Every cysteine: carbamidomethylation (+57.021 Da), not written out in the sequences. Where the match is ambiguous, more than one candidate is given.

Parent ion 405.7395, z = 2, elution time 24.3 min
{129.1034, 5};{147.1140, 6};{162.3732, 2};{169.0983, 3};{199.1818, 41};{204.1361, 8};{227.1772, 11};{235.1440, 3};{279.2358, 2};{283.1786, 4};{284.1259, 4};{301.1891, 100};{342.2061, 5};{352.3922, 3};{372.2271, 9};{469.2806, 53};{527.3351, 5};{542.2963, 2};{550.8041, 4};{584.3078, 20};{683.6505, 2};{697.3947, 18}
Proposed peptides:
1. ILDPAPGK (prob. 98%)
Modified residues: none
Calculated monoisotopic mass: 809.4647 Da
Error: -0.3 ppm
Share of listed intensity explained: 93%
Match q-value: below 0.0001
From protein: Centrosome-associated zinc finger protein CP190 (LOC113503303, A0A7E5WJU0)
Protein positions: 382-389
Precursor neutral mass: 809.464 Da
Ions assigned: 129.1034 y1-H2O | 147.1140 y1 | 169.0983 int(PA) | 199.1818 a2 | 204.1361 y2 | 227.1772 b2 | 235.1440 y5++ | 283.1786 y3-H2O | 284.1259 int(DPA) | 301.1891 y3 | 342.2061 b3 | 372.2271 y4 | 469.2806 y5 | 584.3078 y6 | 697.3947 y7

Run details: Sample origin: Trichoplusia ni. Sample details: strain: High Five cells; material: purified recombinant human UBR4/KCMF1/CALM1 complex with copurified insect proteins; extract: HisTrap affinity and size-exclusion purification. For digestion, trypsin was used. Fragment spectra were generated by HCD and measured on Orbitrap Exploris 480.